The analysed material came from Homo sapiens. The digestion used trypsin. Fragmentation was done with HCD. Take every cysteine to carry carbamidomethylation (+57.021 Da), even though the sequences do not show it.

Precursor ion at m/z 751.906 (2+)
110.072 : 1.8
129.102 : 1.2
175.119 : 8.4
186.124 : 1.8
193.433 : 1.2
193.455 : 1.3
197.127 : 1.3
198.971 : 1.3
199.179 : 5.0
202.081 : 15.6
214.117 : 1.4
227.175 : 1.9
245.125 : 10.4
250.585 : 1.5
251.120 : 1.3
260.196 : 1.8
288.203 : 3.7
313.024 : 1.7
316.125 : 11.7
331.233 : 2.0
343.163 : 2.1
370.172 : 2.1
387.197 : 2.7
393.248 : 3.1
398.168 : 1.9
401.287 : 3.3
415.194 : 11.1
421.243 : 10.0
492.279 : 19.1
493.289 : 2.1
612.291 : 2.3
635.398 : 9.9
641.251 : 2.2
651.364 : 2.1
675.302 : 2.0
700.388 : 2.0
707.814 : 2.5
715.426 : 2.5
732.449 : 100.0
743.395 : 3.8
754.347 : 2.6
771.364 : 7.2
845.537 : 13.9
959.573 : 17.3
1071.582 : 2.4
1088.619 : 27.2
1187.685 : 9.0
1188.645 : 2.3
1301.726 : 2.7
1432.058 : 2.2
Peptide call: NSNVENLPPHIIR (high)
Modified residues: none; Calculated mass: 1501.8001 Da; Observed mass: 1501.797 Da; Order taken from the database: N1-S2, P9-H10
Annotation: imm H 110.072 | y1 175.119 | NV-CO internal 186.124 | II-CO internal 199.179 | b2 202.081 | NV internal 214.117 | II internal 227.175 | y2 288.203 | b3 316.125 | NVE internal 343.163 | a4 387.197 | b4-NH3 398.168 | y3 401.287 | b4 415.194 | y5 635.398 | b6-NH3 641.251 | y11^2+ 651.364 | y6-NH3 715.426 | y6 732.449 | p-NH3^2+ 743.395 | b7-NH3 754.347 | b7 771.364 | y7 845.537 | y8 959.573 | y9-NH3 1071.582 | y9 1088.619 | y10 1187.685 | y11 1301.726